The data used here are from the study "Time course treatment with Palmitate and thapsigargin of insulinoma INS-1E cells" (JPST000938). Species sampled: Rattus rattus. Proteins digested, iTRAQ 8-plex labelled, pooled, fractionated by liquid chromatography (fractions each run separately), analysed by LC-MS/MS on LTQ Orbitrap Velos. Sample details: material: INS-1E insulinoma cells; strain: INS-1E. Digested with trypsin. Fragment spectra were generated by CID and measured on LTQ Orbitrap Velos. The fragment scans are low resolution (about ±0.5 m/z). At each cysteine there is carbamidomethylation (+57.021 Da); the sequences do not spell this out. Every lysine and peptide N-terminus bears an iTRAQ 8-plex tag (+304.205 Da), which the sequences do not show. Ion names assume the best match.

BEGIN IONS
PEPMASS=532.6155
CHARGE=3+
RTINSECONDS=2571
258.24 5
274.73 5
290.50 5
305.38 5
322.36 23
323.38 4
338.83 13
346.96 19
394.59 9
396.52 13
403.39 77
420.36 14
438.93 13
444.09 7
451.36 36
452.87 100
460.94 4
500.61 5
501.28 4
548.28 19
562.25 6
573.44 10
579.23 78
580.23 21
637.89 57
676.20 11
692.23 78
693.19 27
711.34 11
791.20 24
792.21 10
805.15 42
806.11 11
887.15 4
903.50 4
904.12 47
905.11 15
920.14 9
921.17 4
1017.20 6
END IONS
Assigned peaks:
ion	m/z
y3	451.36
y4	579.23
y5	692.23
y5(2+)	346.96
y6	791.20
y6(2+)	396.52
y7(2+)	460.94
b1	420.36
b2	548.28
b2(2+)	274.73
b3	676.20
b3(2+)	338.83
b4	805.15
b4(2+)	403.39
b5(2+)	452.87
b7(2+)	573.44
b8(2+)	637.89
b9(2+)	711.34
y4-17	562.25
y4 isotope	580.23
y5 isotope	693.19
y6 isotope	792.21
b4 isotope	806.11
Top hit: DQQEVIQEFR
Assignment confidence: secure, 99%
Error: -0.7 ppm
Share of listed intensity explained: 80%
Backbone bonds with an ion: 9 of 9
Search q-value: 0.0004
Neutral mass: 1594.825 Da
Order not shown by the fragments: none